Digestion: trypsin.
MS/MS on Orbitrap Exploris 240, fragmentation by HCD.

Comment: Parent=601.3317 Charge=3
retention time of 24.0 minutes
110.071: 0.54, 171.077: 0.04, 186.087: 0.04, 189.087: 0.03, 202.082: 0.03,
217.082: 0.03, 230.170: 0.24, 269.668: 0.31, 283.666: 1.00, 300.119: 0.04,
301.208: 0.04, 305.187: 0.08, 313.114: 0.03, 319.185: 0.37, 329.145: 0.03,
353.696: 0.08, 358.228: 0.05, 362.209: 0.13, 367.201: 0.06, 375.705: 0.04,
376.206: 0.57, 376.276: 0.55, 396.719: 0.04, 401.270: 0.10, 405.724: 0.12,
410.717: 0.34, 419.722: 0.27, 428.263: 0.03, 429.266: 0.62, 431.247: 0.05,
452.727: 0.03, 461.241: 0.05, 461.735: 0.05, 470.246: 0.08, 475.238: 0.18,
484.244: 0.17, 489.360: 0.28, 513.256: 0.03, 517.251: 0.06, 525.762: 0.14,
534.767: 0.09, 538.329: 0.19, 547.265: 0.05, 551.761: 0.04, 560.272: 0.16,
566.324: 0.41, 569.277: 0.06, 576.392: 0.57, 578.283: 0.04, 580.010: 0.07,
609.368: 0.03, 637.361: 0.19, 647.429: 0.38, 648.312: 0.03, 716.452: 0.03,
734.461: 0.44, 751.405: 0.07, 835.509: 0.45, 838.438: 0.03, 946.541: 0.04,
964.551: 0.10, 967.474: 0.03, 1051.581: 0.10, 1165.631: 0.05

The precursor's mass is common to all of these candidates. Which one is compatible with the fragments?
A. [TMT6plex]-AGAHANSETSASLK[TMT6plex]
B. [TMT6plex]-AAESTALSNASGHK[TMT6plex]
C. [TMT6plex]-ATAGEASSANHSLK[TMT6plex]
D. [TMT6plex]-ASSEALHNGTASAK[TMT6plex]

The answer is A, [TMT6plex]-AGAHANSETSASLK[TMT6plex]. b and y ions with a match: 24 for A, 3 for B, 5 for C and 3 for D.

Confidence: 0.99
Peak identities: b4^2 = 283.67, b3 = 429.27, b6^2 = 376.21, y3 = 576.39, y1 = 376.28, imm. H = 110.07, y6 = 835.51, y5 = 734.46, b4 = 566.32, y4 = 647.43, b5^2 = 319.19, b7-18^2 = 410.72, y2 = 489.36, b7^2 = 419.72, whole tag = 230.17, a4 = 538.33, b5 = 637.36, b8-18^2 = 475.24, b8^2 = 484.24, b9-18^2 = 525.76, y8 = 1051.58, a3 = 401.27, y7 = 964.55, b9^2 = 534.77, b6 = 751.41, b6-18^2 = 367.20, b10-18^2 = 569.28, b2 = 358.23, y9 = 1165.63, y7-18 = 946.54, internal AN = 186.09, b10^2 = 578.28, b1 = 301.21, internal TS-18 = 171.08, b7 = 838.44, internal NS = 202.08, b12-18^2 = 648.31, internal TS = 189.09, a5 = 609.37, internal SE = 217.08, y5-18 = 716.45, b8 = 967.47